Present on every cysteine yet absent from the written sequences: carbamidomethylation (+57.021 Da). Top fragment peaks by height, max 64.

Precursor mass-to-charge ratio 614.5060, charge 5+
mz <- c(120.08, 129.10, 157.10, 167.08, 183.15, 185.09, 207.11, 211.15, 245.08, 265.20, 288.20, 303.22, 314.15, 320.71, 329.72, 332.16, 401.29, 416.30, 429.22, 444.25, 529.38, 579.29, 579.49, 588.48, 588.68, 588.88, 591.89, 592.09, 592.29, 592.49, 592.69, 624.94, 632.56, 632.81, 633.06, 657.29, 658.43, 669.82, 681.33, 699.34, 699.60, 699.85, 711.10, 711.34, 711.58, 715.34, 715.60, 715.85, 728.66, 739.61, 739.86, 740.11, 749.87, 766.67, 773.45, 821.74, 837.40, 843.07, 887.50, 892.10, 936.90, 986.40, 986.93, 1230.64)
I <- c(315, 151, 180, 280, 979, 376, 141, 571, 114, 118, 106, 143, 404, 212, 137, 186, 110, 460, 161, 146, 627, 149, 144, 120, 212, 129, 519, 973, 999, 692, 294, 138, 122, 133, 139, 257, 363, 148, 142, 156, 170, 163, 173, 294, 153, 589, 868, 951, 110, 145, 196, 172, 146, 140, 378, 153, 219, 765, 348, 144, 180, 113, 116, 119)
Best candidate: LPPSFPGNKDELM[Oxidation]QHMDEVNDELIRK
Confidence in the match: 85%
Other candidates: LPPSFPGNKDELMQHM[Oxidation]DEVNDELIRK 5%
PTMs: oxidation on M13 | Formula: C132H210N36O44S2 | Calculated mass: 3067.4743 Da | Share of listed intensity explained: 54% | Cleavages seen: 12 of 25 | Order not fixed by the main ion series: P3-S4, P6-Q14, H15-M16, D17-V19, R25-K26
Labelled peaks under the best match: 303.22 y2, 416.30 y3, 529.38 y4, 265.20 y4^2, 658.43 y5, 329.72 y5^2, 773.45 y6, 887.50 y7, 444.25 y7^2, 1230.64 y10, 749.87 y12^2, 843.07 y21^3, 892.10 y22^3, 591.89 y25^5, 211.15 b2, 129.10 y1-18, 320.71 y5-18^2, 183.15 a2, 314.15 internal-PSF-18, 332.16 internal-PSF, 429.22 internal-PPSF, 120.08 Imm-F, 592.09 y25^5 13C, 592.29 y25^5 13C2, 592.49 y25^5 13C3

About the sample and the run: Biological source: Homo sapiens. Peptides were generated by digestion with trypsin. Peptide fragmentation: HCD.